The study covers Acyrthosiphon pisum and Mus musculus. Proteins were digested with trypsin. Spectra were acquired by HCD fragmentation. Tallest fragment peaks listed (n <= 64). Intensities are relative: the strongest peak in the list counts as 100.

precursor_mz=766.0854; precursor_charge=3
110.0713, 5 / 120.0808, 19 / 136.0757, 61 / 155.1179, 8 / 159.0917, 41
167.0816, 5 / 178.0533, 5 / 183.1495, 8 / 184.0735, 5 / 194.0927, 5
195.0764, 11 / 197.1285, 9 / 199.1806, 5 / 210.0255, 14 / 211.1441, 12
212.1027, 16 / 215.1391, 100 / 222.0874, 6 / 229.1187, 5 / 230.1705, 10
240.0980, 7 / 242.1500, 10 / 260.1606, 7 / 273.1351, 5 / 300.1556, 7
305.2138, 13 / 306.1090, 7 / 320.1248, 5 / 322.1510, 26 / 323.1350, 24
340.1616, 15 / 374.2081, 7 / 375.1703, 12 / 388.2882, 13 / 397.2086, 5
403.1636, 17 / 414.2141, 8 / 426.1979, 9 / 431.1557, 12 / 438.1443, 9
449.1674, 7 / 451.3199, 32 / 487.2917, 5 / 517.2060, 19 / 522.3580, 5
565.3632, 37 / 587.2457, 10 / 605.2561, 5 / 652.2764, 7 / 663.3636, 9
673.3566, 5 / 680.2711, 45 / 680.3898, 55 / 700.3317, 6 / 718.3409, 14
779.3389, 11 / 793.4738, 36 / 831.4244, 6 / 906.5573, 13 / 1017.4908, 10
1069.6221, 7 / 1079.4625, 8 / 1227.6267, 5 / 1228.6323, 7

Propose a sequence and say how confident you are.
EGFDVGIIADPLYILDNK(tmtpro) (high)

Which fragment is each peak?
120.0808 is imm F | 136.0757 is imm Y | 300.1556 is int. IAD | 305.2138 is intact tag | 320.1248 is int. GFD | 374.2081 is int. PLY | 397.2086 is int. IADP | 431.1557 is b4-H2O+ | 449.1674 is b4+ | 451.3199 is y1+ | 487.2917 is int. PLYI | 565.3632 is y2+ | 587.2457 is b6-H2O+ | 605.2561 is b6+ | 663.3636 is y3-NH3+ | 680.3898 is y3+ | 700.3317 is b7-H2O+ | 718.3409 is b7+ | 793.4738 is y4+ | 831.4244 is b8+ | 906.5573 is y5+ | 1017.4908 is b10+ | 1069.6221 is y6+ | 1227.6267 is b12+ | 1228.6323 is b12+ isotope

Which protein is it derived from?
Long-chain fatty acid transport protein 5 (Slc27a5, Q4LDG0, Mus musculus), residues 650 to 667.

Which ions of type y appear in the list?
y1, y2, y3, y4, y5 and y6.

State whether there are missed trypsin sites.
No missed cleavages.

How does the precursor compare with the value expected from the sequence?
The m/z should be 766.0847 in theory, so the error is +0.9 ppm.